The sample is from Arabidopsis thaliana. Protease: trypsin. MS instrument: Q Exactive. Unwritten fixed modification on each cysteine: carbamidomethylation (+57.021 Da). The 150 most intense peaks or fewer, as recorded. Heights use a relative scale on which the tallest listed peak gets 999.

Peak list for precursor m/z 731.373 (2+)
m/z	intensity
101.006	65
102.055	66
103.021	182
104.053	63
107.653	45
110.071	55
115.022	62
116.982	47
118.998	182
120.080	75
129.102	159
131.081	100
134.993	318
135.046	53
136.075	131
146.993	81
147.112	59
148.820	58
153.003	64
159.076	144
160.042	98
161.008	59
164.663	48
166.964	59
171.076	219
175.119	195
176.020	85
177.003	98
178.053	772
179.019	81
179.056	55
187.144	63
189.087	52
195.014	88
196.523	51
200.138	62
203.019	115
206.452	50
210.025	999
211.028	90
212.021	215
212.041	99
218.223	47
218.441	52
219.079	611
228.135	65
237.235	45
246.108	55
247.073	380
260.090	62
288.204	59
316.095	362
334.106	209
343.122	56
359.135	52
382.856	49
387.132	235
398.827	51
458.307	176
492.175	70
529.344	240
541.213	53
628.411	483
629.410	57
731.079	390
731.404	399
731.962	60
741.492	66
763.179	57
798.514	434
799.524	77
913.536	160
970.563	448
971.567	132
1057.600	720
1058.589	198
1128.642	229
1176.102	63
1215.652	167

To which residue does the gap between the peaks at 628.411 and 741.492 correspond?
Subtraction gives 113.081, which matches the residue mass of leucine or isoleucine (L/I) (113.084).

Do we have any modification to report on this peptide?
No, none to report.

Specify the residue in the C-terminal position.
Arginine, R.

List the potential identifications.
DMSASGDGIVAGLIR
Assignment confidence: firm, 99%

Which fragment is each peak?
1057.600 is y11+, 219.079 is a2+, 628.411 is y6+, 970.563 is y10+, 798.514 is y8+, 247.073 is b2+, 316.095 is b3-H2O+, 529.344 is y5+, 387.132 is b4-H2O+, 1128.642 is y12+, 334.106 is b3+, 175.119 is y1+, 458.307 is y4+, 1215.652 is y13+, 913.536 is y9+, 159.076 is internal-SA, 971.567 is y10+ isotope, 131.081 is internal-SA-CO, 799.524 is y8+ isotope, 492.175 is b5+, 741.492 is y7+, 228.135 is internal-VAG, 104.053 is immonium M, 288.204 is y2+, 629.410 is y6+ isotope, 246.108 is internal-SAS

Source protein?
Fructokinase-like 2, chloroplastic (FLN2, F4I0K2), residues 490 to 504 (other genes whose proteins hold it: 3).

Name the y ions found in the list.
y1, y2, y4, y5, y6, y7, y8, y9, y10, y11, y12 and y13.

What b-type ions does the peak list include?
b2, b3 and b5.